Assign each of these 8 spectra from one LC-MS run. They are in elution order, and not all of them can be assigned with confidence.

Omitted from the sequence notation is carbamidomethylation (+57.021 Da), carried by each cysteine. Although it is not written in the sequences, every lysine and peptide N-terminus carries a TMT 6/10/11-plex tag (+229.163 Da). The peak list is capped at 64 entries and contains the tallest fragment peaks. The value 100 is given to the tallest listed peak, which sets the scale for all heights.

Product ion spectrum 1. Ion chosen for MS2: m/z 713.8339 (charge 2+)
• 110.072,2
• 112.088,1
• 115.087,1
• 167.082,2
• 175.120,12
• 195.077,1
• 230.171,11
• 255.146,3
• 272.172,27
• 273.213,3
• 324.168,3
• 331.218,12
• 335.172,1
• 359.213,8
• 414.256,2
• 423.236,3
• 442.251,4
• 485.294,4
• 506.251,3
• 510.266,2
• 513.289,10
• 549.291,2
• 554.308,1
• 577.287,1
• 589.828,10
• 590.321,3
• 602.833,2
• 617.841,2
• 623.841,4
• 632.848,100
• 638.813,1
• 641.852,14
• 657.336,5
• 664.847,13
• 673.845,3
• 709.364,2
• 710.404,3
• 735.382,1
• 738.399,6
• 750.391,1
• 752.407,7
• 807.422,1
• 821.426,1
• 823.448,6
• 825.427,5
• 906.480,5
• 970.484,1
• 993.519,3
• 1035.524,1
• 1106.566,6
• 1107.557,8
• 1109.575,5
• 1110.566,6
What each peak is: y1 175.120; y2 272.172; b1 359.213; b2 506.251; b3 577.287; y2-NH3 255.146; y7-H3PO4 752.407; y8-H3PO4 823.448; b2-CH4SO 442.251; b3-CH4SO 513.289; b5-CH4SO 738.399; b7-H2O 970.484; a1 331.218; a3 549.291; prec-H3PO4++ 664.847; imm(R-NH3) 112.088; intact tag 230.171
Suggested sequence: EM(ox)APQSVS(ph)PR
Posterior probability: 0.85
Also possible: EM(ox)APQS(ph)VSPR (0.15)
The site of the modification is ambiguous.

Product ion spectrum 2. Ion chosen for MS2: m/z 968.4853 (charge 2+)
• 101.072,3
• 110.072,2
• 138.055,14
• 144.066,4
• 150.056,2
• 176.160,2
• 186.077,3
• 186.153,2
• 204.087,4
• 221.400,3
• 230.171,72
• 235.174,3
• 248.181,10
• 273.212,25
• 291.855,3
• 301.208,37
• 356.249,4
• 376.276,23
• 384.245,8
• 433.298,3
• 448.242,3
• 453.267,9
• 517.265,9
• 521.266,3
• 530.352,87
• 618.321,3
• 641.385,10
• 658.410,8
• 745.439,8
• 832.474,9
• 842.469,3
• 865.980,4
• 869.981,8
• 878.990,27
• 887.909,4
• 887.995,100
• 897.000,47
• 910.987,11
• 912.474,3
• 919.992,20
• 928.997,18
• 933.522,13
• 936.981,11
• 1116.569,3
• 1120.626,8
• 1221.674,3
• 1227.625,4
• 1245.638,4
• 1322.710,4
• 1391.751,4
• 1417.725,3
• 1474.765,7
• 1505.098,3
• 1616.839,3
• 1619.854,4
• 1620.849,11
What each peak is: y1 376.276; y2 433.298; y3 530.352; y4 658.410; y5 745.439; y6 832.474; y7 933.522; b1 301.208; b2 448.242; y4-NH3 641.385; b2-CH4SO 384.245; b3-H3PO4 517.265; a1 273.212; imm(Q) 101.072; intact tag 230.171
Suggested sequence: AM(ox)S(ph)TTSVTSSQPGK
Posterior probability: 0.70
Also possible: AM(ox)ST(ph)TSVTSSQPGK (0.10); AM(ox)STT(ph)SVTSSQPGK (0.10)
The site of the modification is ambiguous.

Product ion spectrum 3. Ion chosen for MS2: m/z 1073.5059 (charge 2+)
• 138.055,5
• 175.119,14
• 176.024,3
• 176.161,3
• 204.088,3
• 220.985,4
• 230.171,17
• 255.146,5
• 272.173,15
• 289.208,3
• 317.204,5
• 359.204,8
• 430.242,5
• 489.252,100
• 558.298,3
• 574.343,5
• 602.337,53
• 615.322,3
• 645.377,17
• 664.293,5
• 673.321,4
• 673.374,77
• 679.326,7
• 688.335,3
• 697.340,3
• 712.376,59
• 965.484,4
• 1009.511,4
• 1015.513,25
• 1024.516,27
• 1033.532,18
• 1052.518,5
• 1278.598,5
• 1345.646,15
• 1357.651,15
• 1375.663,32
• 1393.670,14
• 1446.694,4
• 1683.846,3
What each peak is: y1 175.119; y2 272.173; y3 359.204; y4 430.242; y5 558.298; y6 615.322; y7 712.376; b1 317.204; b3 489.252; b4 602.337; b5 673.374; y2-NH3 255.146; y10-H3PO4 965.484; y11-H3PO4 1052.518; y14-H3PO4 1375.663; y14-H3PO4++ 688.335; y15-H3PO4 1446.694; a1 289.208; a4 574.343; a5 645.377; prec-H3PO4++ 1024.516; intact tag 230.171
Suggested sequence: SGDLAPPESPSS(ph)PGQASPR
Posterior probability: 0.75
Also possible: SGDLAPPES(ph)PSSPGQASPR (0.15); SGDLAPPESPS(ph)SPGQASPR (0.05)
The site of the modification is ambiguous.

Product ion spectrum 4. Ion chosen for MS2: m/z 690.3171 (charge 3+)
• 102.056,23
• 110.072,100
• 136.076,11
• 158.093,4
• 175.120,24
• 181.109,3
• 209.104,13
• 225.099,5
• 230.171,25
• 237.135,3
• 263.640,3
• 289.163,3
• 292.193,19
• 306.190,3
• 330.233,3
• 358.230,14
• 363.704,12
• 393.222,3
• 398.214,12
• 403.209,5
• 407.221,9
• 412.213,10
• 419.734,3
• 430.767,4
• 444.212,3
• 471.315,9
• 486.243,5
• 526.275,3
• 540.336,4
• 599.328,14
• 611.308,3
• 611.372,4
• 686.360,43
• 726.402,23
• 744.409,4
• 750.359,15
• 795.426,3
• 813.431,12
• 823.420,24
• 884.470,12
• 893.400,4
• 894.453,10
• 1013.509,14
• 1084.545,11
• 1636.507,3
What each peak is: y1 175.120; y2 289.163; y6 750.359; y7++ 444.212; b1 358.230; b2 471.315; y1-NH3 158.093; y4-CH4SO 486.243; y5-CH4SO 599.328; y6-CH4SO 686.360; y7-CH4SO 823.420; y7-CH4SO++ 412.213; y8-CH4SO 894.453; b3-H3PO4 540.336; b4-H3PO4 611.372; b5-H3PO4 726.402; b6-H3PO4 813.431; b6-H2O 893.400; b7-H3PO4 884.470; b8-H3PO4 1013.509; b9-H3PO4 1084.545; b10-H3PO4++ 611.308; a1 330.233; int AH-CO 181.109; int AH 209.104; int HS 225.099; imm(E) 102.056; imm(H) 110.072; intact tag 230.171
Suggested sequence: QLS(ph)ADSAEAHSLNM(ox)NR
Posterior probability: 0.98

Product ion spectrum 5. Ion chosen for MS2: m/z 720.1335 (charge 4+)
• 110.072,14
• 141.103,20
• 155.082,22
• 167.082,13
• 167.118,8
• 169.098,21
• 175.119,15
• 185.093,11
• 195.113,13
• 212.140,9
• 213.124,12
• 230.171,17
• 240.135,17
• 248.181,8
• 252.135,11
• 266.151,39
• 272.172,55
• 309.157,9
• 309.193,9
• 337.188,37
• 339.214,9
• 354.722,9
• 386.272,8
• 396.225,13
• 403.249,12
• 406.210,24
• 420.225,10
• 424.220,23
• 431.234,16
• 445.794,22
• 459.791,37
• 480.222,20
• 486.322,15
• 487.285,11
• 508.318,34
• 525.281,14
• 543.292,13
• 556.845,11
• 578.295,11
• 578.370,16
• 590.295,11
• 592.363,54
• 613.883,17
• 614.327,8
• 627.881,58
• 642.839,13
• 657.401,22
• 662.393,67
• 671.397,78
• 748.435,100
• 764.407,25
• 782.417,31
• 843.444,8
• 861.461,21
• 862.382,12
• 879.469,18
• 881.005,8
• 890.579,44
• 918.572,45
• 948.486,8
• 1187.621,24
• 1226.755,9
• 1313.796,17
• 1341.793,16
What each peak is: y1 175.119; y2 272.172; y5 543.292; y6 614.327; y8 782.417; y9 879.469; b1 386.272; b5++ 354.722; b6++ 403.249; b7 918.572; b7++ 459.791; b8++ 508.318; b9++ 556.845; b10++ 592.363; b11++ 627.881; b12 1341.793; b12++ 671.397; b14++ 748.435; b17++ 881.005; y5-H2O 525.281; y8-H2O 764.407; y9-H2O 861.461; y9-H2O++ 431.234; y10-H3PO4 948.486; y13-H3PO4 1187.621; y14-H3PO4++ 642.839; b12-H2O++ 662.393; a7 890.579; a12 1313.796; int AP-CO 141.103; int PG 155.082; int SP-H2O 167.082; int PP-CO 167.118; int AP 169.098; int SP 185.093; int PP 195.113; int PAA 240.135; int PPG 252.135; int APP 266.151; int PPAA 337.188; int PGPPA 420.225; int PPAAS 424.220; intact tag 230.171
Suggested sequence: RAPPGPLPPAASPGPPAAS(ph)PPAAPSSPR
Posterior probability: 0.75
Also possible: RAPPGPLPPAASPGPPAASPPAAPSS(ph)PR (0.20)
The site of the modification is ambiguous.

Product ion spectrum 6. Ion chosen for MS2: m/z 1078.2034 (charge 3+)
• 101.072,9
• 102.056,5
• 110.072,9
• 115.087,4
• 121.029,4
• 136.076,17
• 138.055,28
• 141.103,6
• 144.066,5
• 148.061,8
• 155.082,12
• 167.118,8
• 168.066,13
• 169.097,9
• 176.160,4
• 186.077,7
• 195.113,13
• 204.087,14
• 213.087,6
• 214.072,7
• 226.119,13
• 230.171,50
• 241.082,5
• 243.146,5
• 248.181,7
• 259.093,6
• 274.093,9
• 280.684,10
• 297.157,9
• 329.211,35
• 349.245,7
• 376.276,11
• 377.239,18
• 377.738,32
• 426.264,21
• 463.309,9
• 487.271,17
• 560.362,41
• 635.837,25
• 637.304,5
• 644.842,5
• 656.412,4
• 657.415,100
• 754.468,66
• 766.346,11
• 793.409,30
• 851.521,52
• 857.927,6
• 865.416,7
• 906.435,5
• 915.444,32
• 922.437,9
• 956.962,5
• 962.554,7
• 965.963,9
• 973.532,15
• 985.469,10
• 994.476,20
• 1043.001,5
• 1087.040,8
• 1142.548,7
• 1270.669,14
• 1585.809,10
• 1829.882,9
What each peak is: y1 376.276; y2 463.309; y3 560.362; y3++ 280.684; y4 657.415; y4++ 329.211; y5 754.468; y5++ 377.738; y6 851.521; y6++ 426.264; b1 377.239; b6 973.532; b6++ 487.271; y7-NH3 962.554; b9-H3PO4 1270.669; b9-H3PO4++ 635.837; b12-H3PO4 1585.809; b12-H3PO4++ 793.409; b13-H3PO4++ 857.927; b14-H3PO4 1829.882; b14-H3PO4++ 915.444; b15-H3PO4++ 965.963; b16-H3PO4++ 994.476; b17-H3PO4++ 1043.001; b19-H3PO4++ 1142.548; a1 349.245; int PA-CO 141.103; int GP 155.082; int PP-CO 167.118; int PA 169.097; int PP 195.113; int QP 226.119; int PAQ 297.157; imm(Q) 101.072; imm(E) 102.056; intact tag 230.171
Suggested sequence: FPVREDLS(ph)DVTDEDTGPAQPPPPSK
Posterior probability: 0.85
Also possible: FPVREDLSDVT(ph)DEDTGPAQPPPPSK (0.10)
The site of the modification is ambiguous.

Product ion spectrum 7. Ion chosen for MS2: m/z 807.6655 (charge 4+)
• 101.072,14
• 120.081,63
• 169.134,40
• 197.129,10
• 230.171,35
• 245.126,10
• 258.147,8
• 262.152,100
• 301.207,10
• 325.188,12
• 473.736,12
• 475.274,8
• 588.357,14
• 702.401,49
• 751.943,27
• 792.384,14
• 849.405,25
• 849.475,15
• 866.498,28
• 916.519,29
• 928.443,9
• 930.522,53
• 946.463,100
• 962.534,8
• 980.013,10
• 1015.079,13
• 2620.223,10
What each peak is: y2 262.152; y8 792.384; y9 849.405; y10 946.463; y10++ 473.736; b1 301.207; b3 475.274; b4 588.357; b5 702.401; b6 849.475; y2-NH3 245.126; y10-H2O 928.443; b10-H3PO4++ 751.943; b13-H3PO4++ 930.522; int PV-CO 169.134; int PV 197.129; int GLS 258.147; int PVQ 325.188; imm(Q) 101.072; imm(F) 120.081; intact tag 230.171
Suggested sequence: ASSLNFLNKS(ph)VEEPVQPGGTGLSDSR
Posterior probability: 0.90

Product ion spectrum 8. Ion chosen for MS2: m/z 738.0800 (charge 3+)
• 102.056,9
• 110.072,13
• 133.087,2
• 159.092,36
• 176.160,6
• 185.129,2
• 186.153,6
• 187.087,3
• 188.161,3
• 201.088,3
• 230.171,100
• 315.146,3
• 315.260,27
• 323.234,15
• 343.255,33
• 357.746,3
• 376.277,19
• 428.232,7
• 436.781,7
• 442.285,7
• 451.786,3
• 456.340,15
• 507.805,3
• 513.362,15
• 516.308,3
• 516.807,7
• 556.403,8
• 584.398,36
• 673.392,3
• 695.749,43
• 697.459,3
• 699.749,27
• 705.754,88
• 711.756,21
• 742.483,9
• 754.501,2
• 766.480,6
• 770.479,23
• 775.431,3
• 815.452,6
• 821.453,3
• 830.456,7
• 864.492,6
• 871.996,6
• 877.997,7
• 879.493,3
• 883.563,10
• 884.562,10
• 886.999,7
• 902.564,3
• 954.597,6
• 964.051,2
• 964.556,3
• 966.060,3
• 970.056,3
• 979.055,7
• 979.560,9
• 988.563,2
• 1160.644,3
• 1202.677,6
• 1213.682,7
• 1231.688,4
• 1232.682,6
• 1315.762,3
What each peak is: y1 376.277; y3++ 323.234; b1 343.255; b2 456.340; b3 513.362; b4 584.398; b5 770.479; b6 883.563; b7 954.597; y4-H3PO4++ 357.746; y6-H3PO4 902.564; y6-H3PO4++ 451.786; y7-H3PO4++ 516.308; y8-H3PO4 1160.644; y9-H3PO4 1231.688; a1 315.260; a4 556.403; a5 742.483; int GAW 315.146; int LGAW 428.232; imm(E) 102.056; imm(W) 159.092; intact tag 230.171; b6 13C 884.562
Suggested sequence: ILGAWLAEETSS(ph)LRK
Posterior probability: 0.90
Also possible: ILGAWLAEETS(ph)SLRK (0.05); ILGAWLAEET(ph)SSLRK (0.05)
The site of the modification is ambiguous.

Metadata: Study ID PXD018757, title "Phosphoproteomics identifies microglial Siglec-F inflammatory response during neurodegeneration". In terms of species, the sample is from Mus musculus. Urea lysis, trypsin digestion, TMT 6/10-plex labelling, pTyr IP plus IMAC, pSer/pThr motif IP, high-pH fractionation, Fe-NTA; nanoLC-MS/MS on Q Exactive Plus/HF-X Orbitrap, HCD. The sample: method: TMT labelled, phosphopeptide enrichment, LC-MS/MS. The enzyme used for digestion was trypsin. Fragmentation | HCD.